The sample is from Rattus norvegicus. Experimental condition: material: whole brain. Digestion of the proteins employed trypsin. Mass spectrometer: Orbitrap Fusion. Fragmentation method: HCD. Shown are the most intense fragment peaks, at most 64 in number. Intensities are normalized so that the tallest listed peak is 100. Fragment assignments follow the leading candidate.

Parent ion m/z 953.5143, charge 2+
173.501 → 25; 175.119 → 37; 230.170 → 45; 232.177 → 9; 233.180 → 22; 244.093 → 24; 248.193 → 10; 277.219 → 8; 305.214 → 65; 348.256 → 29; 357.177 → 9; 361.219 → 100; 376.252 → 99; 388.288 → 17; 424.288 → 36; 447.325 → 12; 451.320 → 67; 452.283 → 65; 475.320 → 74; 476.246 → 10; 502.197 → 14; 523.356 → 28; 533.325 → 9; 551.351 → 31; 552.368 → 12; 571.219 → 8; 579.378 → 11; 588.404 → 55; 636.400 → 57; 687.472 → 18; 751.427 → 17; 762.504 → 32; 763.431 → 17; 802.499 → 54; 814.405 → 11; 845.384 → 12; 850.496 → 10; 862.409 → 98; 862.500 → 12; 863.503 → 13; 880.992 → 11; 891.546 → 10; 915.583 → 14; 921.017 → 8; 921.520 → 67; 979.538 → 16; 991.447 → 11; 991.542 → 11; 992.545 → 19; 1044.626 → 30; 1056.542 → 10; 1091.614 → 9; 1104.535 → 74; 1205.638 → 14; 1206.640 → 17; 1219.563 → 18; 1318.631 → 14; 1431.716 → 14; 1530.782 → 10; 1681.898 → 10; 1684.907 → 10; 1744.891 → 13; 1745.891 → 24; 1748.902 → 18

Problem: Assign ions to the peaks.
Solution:
175.119: y1
361.219: y3
476.246: y4
862.409: y8
991.447: y9
1104.535: y10
1219.563: y11
1318.631: y12
1431.716: y13
1530.782: y14
376.252: b1
475.320: b2
588.404: b3
687.472: b4
802.499: b5
915.583: b6
1044.626: b7
845.384: y8-NH3
348.256: a1
447.325: a2
502.197: internal PGTMD
305.214: tag ion

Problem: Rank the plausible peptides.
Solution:
1. (+304.21)-AVLVDLEPGTMDSVR - 0.99
Apparently also in the isolation window: (+304.21)-FVM(+15.99)EVEVDGQK(+304.21), 2+, precursor 953.01. Ions: y1 451.320, b2 551.351, y2 579.378, y3 636.400, y4 751.427, y5 850.496, y6 979.538